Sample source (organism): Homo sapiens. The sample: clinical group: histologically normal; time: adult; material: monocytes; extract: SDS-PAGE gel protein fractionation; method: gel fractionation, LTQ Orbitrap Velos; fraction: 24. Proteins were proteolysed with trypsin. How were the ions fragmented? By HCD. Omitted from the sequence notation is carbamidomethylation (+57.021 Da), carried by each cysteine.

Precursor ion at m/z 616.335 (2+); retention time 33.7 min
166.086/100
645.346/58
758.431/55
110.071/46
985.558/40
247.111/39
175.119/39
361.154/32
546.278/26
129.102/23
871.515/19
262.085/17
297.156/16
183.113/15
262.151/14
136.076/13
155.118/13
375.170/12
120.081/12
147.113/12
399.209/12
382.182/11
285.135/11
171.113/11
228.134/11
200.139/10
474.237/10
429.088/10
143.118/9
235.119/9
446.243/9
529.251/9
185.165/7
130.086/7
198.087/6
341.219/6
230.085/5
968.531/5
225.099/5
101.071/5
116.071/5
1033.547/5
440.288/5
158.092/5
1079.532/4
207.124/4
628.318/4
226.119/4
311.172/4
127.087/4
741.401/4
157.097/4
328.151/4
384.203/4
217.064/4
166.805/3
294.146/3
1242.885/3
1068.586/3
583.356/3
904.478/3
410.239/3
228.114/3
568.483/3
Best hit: VM(ox)NLIVFHSR
Chance of being right: 99%
Chemical formula: C55H90N16O14S; Calculated monoisotopic mass: 1230.6543 Da; Explained intensity: 65%; Backbone bonds with an ion: 8 of 9
Ion assignments:
y1: 175.119
y2: 262.151
y3: 399.209
y4: 546.278
y5: 645.346
y6: 758.431
y7: 871.515
y8: 985.558
b2: 247.111
b3: 361.154
b4: 474.237
y1-NH3: 158.092
y3-NH3: 382.182
y4-NH3: 529.251
y5-NH3: 628.318
y6-NH3: 741.401
y8-NH3: 968.531
b2-CH4SO: 183.113
b3-CH4SO: 297.156
b4-CH4SO: 410.239
a4: 446.243
int(NL-CO): 200.139
int(HS): 225.099
int(NL): 228.134
int(M(ox)N): 262.085
int(FH): 285.135
int(NLI): 341.219
int(M(ox)NL): 375.170
int(VFH): 384.203
int(NLIV): 440.288
immonium H: 110.071
immonium F: 120.081